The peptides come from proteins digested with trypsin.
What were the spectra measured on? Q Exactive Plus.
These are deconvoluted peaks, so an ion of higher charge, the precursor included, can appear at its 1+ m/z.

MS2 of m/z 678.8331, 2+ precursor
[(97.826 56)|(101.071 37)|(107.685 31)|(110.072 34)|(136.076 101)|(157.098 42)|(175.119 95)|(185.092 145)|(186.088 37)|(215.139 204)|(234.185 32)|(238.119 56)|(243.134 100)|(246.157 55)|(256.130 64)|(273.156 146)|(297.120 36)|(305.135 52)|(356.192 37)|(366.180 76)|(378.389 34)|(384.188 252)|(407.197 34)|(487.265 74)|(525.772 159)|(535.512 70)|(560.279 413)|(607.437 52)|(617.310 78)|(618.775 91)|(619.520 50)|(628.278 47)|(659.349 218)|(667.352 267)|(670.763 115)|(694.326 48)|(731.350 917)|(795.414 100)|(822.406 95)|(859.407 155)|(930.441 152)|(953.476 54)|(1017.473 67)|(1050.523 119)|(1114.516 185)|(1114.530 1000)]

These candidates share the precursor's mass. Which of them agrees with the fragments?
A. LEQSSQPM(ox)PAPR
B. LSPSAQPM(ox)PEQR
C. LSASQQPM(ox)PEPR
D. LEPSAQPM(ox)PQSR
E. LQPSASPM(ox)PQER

Option D: LEPSAQPM(ox)PQSR.

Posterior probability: 99%
Peaks accounted for: y10 1114.53; y6 731.35; y6-CH4SO 667.35; internal PSAQ 384.19; a2 215.14; y7 859.41; y8 930.44; internal PS 185.09; y7-CH4SO 795.41; b2 243.13; y1 175.12; y6^2+ 366.18; y4 487.27; y9 1017.47; internal PSA 256.13; internal PSA-H2O 238.12; y9-CH4SO 953.48; internal PSAQPM(ox) 628.28; internal PS-CO 157.10; imm(Q) 101.07